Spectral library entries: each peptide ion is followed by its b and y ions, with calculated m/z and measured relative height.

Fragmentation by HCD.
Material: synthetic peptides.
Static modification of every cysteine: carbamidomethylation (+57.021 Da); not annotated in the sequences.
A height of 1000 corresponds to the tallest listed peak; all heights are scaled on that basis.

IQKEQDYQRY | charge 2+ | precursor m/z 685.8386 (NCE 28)
242.150  460 = b2
338.182  70 = y2
370.245  50 = b3
466.241  60 = y3
499.287  150 = b4
565.267  1000 = y8++
595.302  110 = b9++
627.346  40 = b5
629.304  590 = y4
742.373  120 = b6
744.331  180 = y5
872.390  380 = y6
905.436  10 = b7
1001.432  670 = y7
1033.495  10 = b8
1129.527  820 = y8
1257.586  30 = y9

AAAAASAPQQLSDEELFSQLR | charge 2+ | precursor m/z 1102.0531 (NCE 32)
143.081  100 = b2
175.119  140 = y1
214.119  300 = b3
285.156  340 = b4
288.203  60 = y2
356.193  120 = b5
416.262  40 = y3
443.225  210 = b6
503.294  210 = y4
514.262  100 = b7
650.362  140 = y5
732.870  20 = y12++
739.373  20 = b9
763.446  120 = y6
845.426  240 = y14++
867.432  30 = b10
880.944  30 = y15++
892.489  90 = y7
1021.531  240 = y8
1136.558  100 = y9
1223.590  370 = y10
1336.674  210 = y11
1464.733  140 = y12
1592.792  50 = y13
1689.844  1000 = y14
1760.881  100 = y15
1847.913  140 = y16
1918.950  40 = y17

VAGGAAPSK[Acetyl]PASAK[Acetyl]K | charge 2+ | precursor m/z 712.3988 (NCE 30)
147.113  30 = y1
171.113  50 = b2
228.134  20 = b3
285.156  40 = b4
317.218  70 = y2
356.193  140 = b5
388.255  50 = y3
407.245  10 = y7++
427.230  140 = b6
475.287  70 = y4
499.287  410 = y9++
524.283  10 = b7
534.806  150 = y10++
546.325  10 = y5
611.315  30 = b8
627.346  30 = y13++
643.377  550 = y6
662.865  10 = y14++
781.420  40 = b9
813.483  50 = y7
900.515  60 = y8
997.568  1000 = y9
1068.605  190 = y10
1139.642  30 = y11
1196.663  10 = y12
1253.685  50 = y13

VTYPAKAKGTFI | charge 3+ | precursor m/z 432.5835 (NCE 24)
132.102  110 = y1
201.123  180 = b2
279.170  30 = y2
418.255  10 = y8++
466.782  820 = y9++
548.313  880 = y10++
565.334  20 = y5
582.824  20 = b11++
598.837  1000 = y11++
636.372  60 = y6
764.466  30 = y7
835.504  40 = y8
932.556  170 = y9

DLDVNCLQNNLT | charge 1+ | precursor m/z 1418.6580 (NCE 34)
229.118  200 = b2
344.145  1000 = b3
443.214  460 = b4
461.235  30 = y4
557.257  390 = b5
589.294  90 = y5
702.378  20 = y6
717.287  680 = b6
830.371  230 = b7
958.430  110 = b8
1072.473  60 = b9
1186.516  40 = b10
1299.600  50 = b11

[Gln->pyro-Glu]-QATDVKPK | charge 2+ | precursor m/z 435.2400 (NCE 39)
147.113  200 = y1
183.076  170 = b2
236.168  20 = y4++
244.166  1000 = y2
284.124  120 = b3
293.682  30 = y5++
344.205  30 = y6++
372.261  230 = y3
399.151  120 = b4
471.329  100 = y4
586.356  110 = y5
687.404  20 = y6

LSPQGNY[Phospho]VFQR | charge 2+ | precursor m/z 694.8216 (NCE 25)
450.246  10 = y3
546.237  10 = y8++
594.763  1000 = y9++
638.280  70 = y10++
906.387  10 = y6
963.408  80 = y7
1188.520  20 = y9

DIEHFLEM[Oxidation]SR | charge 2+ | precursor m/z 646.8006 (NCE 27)
229.118  310 = b2
262.151  34 = y2
358.161  34 = b3
409.186  103 = y3
468.224  1000 = y7++
495.220  379 = b4
532.745  621 = y8++
538.229  207 = y4
589.287  310 = y9++
642.288  276 = b5
651.313  448 = y5
755.372  103 = b6
798.381  655 = y6
884.415  103 = b7
935.440  276 = y7
1118.482  34 = b9

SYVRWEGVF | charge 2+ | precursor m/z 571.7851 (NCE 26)
166.086  700 = y1
251.103  110 = b2
265.155  50 = y2
322.176  20 = y3
350.171  20 = b3
411.201  10 = b6++
439.711  60 = b7++
489.246  60 = b8++
506.272  40 = b4
692.352  30 = b5
793.399  90 = y6
821.394  180 = b6
878.416  560 = b7
892.468  210 = y7
977.484  1000 = b8

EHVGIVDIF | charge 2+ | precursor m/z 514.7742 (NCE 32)
166.086  860 = y1
267.109  230 = b2
279.170  150 = y2
366.177  270 = b3
423.199  120 = b4
536.283  360 = b5
635.351  150 = b6
750.378  1000 = b7
863.462  170 = b8

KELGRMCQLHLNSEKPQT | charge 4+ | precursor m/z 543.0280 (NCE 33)
120.066  486 = y1
248.124  81 = y2
258.145  108 = b2
345.177  919 = y3
371.229  27 = b3
418.546  243 = b10+++
456.241  54 = b11+++
458.740  27 = y8++
473.272  162 = y4
494.255  216 = b12+++
502.244  162 = b8++
523.266  270 = b13+++
527.270  189 = y9++
558.786  324 = b9++
566.280  162 = b14+++
600.294  108 = y15+++
602.314  81 = y5
627.316  594 = b10++
637.989  621 = y16+++
641.329  108 = b16+++
681.003  1000 = y17+++
683.858  81 = b11++
689.346  270 = y6
727.856  27 = y12++
740.879  54 = b12++
784.395  81 = b13++
803.389  324 = y7
848.917  189 = b14++
916.473  108 = y8
1116.565  54 = b9

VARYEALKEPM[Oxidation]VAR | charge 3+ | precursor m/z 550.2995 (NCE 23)
295.160  250 = y5++
530.793  1000 = b9++
589.313  750 = y5
803.441  250 = b7

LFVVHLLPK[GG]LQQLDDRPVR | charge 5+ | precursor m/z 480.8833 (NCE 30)
175.119  80 = y1
261.160  140 = b2
264.174  190 = y4++
298.681  40 = b5++
321.688  730 = y5++
355.223  30 = b6++
360.228  20 = b3
371.240  80 = y3
379.201  90 = y6++
413.898  20 = y10+++
435.743  170 = y7++
499.773  440 = y8++
526.962  1000 = y12+++
563.802  630 = y9++
564.657  80 = y13+++
596.355  250 = b5
620.344  730 = y10++
642.368  70 = y5
648.038  140 = y15+++
681.060  90 = y16+++
709.440  350 = b6
714.083  30 = y17+++
741.413  130 = y11++
789.939  440 = y12++
822.524  60 = b7
846.481  150 = y13++
903.023  110 = y14++

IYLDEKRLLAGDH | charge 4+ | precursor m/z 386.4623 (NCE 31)
156.077  940 = y1
271.104  110 = y2
277.155  150 = b2
328.125  180 = y3
346.861  50 = y9+++
385.204  50 = y10+++
391.219  70 = y7++
399.162  270 = y4
422.898  140 = y11+++
455.267  240 = y8++
477.253  140 = y12+++
512.246  50 = y5
519.788  300 = y9++
577.302  1000 = y10++
625.330  130 = y6
633.844  430 = y11++
781.432  20 = y7